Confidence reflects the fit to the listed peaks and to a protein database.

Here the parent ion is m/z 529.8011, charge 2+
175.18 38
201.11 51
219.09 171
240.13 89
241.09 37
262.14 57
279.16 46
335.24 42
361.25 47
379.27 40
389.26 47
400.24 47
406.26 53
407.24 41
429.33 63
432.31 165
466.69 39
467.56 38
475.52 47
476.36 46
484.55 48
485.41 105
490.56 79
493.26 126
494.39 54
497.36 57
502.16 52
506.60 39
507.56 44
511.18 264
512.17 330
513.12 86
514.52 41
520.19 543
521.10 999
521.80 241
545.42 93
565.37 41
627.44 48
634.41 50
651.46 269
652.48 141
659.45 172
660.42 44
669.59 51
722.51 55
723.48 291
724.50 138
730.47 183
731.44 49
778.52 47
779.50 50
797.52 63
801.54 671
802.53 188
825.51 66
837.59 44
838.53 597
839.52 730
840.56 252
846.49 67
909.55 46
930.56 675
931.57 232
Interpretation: KEAANLAVSR
How sure: almost certain, 99%
Next best: -
Modified residues: none | Formula: C44H79N15O15 | Monoisotopic mass: 1057.5880 Da | Error: -0.3 ppm | Intensity explained: 41% | Protein's organism: Clostridioides difficile | Measured neutral mass: 1057.588 Da | Order taken from the database: none
Marked peaks: 175.18 -> y1 | 240.13 -> b2-H2O | 262.14 -> y2 | 361.25 -> y3 | 400.24 -> b4 | 432.31 -> y4 | 497.36 -> b5-NH3 | 521.10 -> p-H2O^2+ | 545.42 -> y5 | 627.44 -> b6 | 659.45 -> y6 | 660.42 -> y6 isotope | 730.47 -> y7 | 731.44 -> y7 isotope | 779.50 -> b8-H2O | 797.52 -> b8 | 801.54 -> y8 | 802.53 -> y8 isotope | 930.56 -> y9 | 931.57 -> y9 isotope

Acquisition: Organism: Clostridioides difficile 630. Sample details: strain: 630Δerm; material: cells; extract: cytosolic protein fraction; medium: brain heart infusion (BHI) complex medium; time: late exponential phase; internal standard: 15N-labelled cells grown on 15N-CDCM. The proteins underwent trypsin digestion. Peptides were fragmented with CID and the spectra were recorded on LTQ Orbitrap Velos. Fragment m/z values are accurate only to about 0.5.